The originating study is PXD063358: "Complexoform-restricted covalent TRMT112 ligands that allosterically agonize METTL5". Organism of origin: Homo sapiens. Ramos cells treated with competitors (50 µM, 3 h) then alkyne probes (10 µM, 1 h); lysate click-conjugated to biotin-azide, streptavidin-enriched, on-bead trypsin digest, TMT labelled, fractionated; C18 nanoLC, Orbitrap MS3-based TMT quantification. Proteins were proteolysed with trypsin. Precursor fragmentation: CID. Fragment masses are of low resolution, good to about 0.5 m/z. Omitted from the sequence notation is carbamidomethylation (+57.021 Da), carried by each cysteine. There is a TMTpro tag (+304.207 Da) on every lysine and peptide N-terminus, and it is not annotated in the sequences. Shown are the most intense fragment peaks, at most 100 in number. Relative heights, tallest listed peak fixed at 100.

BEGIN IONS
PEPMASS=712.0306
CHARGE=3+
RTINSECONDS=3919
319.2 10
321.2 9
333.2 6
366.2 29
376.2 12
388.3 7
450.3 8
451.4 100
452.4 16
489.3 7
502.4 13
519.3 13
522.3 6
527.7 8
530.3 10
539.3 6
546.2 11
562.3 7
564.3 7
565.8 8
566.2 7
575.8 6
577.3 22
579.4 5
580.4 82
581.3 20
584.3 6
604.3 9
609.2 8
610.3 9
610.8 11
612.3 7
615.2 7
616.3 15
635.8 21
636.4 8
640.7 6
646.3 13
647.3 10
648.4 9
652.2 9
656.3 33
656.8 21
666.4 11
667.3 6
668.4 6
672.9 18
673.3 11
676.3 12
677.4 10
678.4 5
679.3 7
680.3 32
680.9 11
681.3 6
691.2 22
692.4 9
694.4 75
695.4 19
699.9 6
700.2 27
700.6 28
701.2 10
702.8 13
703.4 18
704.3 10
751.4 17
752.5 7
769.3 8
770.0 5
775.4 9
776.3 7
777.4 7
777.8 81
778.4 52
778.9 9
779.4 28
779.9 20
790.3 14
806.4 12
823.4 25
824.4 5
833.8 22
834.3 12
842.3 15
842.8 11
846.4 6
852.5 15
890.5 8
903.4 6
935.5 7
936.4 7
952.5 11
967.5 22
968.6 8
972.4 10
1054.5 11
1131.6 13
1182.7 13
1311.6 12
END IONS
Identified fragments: 451.4 -> y1; 580.4 -> y2; 952.5 -> y5; 584.3 -> y7++; 376.2 -> b1; 489.3 -> b2; 604.3 -> b3; 751.4 -> b4; 852.5 -> b5; 967.5 -> b6; 1054.5 -> b7; 527.7 -> b7++; 1182.7 -> b8; 1311.6 -> b9; 656.3 -> b9++; 777.8 -> b11++; 842.3 -> b12++; 562.3 -> y2-H2O; 806.4 -> y4-NH3; 935.5 -> y5-NH3; 823.4 -> y4 or y11++; 452.4 -> y1 isotope; 581.3 -> y2 isotope; 752.5 -> b4 isotope; 968.6 -> b6 isotope
Top candidate: ALDFTDSQENEEK, probability 99%
Elemental formula: C79[13C]14H146N18[15N]4O34
Precursor error: -1.1 ppm
Cleavages seen: 11 of 12
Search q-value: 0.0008
Source protein: Ubiquitin carboxyl-terminal hydrolase 1 (USP1, O94782)
Location: 36-48
Residues the ladder does not order: N10-E11